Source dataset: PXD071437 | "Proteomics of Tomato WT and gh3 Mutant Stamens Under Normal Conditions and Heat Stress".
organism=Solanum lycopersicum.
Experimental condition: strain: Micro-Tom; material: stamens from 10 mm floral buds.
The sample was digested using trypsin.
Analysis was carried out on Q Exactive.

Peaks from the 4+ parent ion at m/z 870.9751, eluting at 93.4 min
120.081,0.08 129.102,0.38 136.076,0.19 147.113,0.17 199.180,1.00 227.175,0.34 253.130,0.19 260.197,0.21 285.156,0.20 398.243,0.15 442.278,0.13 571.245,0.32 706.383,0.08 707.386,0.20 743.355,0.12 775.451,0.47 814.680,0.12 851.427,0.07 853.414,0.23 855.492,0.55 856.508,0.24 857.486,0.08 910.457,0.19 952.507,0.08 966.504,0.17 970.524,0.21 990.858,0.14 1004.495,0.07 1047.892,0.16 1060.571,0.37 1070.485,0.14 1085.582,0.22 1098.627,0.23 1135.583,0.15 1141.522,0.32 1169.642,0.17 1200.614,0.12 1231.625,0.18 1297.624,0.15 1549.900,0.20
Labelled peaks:
120.081  imm F
129.102  y1-H2O
147.113  y1
199.180  a2
227.175  b2
260.197  y2
285.156  internal ING
398.243  b4
707.386  y21+++
775.451  y15++
855.492  y8
952.507  y27+++
966.504  b18++
970.524  y9
990.858  y28+++
1060.571  y21++
1085.582  y31+++
1098.627  y10
1169.642  y11
1549.900  y15
Hits:
* IINGLDLEDKLHPGGPFDPLGLAKDPDQAAILK [0.90]
Molecular formula: C158H254N40O48
Precursor error: +1.4 ppm
Explained intensity: 63%
Neutral mass: 3479.871 Da